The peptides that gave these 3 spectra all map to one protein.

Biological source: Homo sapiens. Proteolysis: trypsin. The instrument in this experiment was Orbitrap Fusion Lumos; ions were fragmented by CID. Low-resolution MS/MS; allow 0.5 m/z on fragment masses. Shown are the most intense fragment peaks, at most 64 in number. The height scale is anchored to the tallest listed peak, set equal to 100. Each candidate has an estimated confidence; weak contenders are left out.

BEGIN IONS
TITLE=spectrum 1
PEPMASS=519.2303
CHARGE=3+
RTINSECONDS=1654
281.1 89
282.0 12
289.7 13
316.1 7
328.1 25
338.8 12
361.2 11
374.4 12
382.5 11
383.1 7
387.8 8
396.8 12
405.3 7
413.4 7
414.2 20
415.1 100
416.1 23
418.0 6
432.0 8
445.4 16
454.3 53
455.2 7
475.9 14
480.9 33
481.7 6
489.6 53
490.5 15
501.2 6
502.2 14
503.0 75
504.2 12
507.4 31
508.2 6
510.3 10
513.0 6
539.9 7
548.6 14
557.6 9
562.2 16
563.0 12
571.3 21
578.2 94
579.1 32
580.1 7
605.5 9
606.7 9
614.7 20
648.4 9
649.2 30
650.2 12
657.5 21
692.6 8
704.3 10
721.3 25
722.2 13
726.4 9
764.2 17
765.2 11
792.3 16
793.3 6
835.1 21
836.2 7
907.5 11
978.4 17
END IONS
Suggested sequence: NGADHLLADAYSGHD
How sure: 99%
Matched peaks: {"415.1": "y4", "578.2": "y5", "454.3": "b9(2+)", "489.6": "b10(2+)", "579.1": "y5 M+1", "649.2": "y6", "721.3": "b7 or y14(2+)", "328.1": "y3", "416.1": "y4 M+1", "657.5": "y12(2+)", "571.3": "b11(2+)", "614.7": "b12(2+)", "978.4": "b10", "764.2": "y7", "792.3": "b8", "562.2": "b11-H2O(2+)", "289.7": "y5(2+)", "650.2": "y6 M+1", "396.8": "b8(2+)", "361.2": "b7(2+)", "765.2": "y7 M+1", "382.5": "y7(2+)", "907.5": "b9", "387.8": "b8-H2O(2+)", "793.3": "b8 M+1", "418.0": "y8(2+)"}

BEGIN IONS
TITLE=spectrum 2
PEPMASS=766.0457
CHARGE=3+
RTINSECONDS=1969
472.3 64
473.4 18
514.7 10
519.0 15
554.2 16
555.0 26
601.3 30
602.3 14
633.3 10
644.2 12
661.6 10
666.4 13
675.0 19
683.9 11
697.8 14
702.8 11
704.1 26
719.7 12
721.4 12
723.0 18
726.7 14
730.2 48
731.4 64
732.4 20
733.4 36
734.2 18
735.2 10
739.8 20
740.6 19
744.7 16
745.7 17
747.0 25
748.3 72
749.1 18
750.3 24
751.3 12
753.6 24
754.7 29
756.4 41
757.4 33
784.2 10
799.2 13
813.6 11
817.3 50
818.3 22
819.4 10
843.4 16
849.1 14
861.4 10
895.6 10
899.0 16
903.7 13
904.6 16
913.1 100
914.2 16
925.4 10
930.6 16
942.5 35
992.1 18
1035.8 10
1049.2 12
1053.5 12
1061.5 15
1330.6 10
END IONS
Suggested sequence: RLSLVSNGCYEGSLSEEPSIR
How sure: 99%
Matched peaks: {"913.1": "b17(2+)", "731.4": "b14-H2O(2+)", "472.3": "y4", "817.3": "y7", "730.2": "y6", "601.3": "y5", "818.3": "y7 M+1", "675.0": "b13-H2O(2+) or y12-H2O(2+)", "473.4": "y4 M+1", "1061.5": "b20(2+) or y20-H2O(2+)", "683.9": "y12(2+) or b13(2+)", "784.2": "b15(2+)"}

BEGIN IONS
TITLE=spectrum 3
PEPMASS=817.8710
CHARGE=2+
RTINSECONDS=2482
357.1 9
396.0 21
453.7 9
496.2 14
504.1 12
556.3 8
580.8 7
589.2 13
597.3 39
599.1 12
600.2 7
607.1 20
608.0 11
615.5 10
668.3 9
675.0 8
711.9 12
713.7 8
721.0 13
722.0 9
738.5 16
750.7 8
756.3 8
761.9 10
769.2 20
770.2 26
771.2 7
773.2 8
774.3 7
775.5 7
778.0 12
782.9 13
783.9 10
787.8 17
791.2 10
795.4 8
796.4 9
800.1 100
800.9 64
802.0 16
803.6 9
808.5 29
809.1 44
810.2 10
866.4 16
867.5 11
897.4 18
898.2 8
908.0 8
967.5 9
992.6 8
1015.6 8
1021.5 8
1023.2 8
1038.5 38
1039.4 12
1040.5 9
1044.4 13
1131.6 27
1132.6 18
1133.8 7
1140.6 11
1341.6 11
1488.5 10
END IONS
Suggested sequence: ENLFSFQTATTTM(ox)Q
How sure: 99%
Matched peaks: {"809.1": "p-H2O(2+)", "597.3": "y5", "1038.5": "b9", "1131.6": "y10", "1132.6": "y10 M+1", "897.4": "y8", "866.4": "b7", "738.5": "b6", "496.2": "y4", "1044.4": "y9", "1039.4": "b9 M+1", "504.1": "b4", "1341.6": "b12", "357.1": "b3", "967.5": "b8", "668.3": "y6", "1021.5": "b9-NH3", "898.2": "y8 M+1"}

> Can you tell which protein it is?
NMDA receptor synaptonuclear signaling and neuronal migration factor (NSMF, Q6X4W1).

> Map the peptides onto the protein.
NGADHLLADAYSGHD (42-56), RLSLVSNGCYEGSLSEEPSIR (70-90), ENLFSFQTATTTMQ (221-234).

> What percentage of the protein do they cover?
They cover 50 of 530 residues (9%).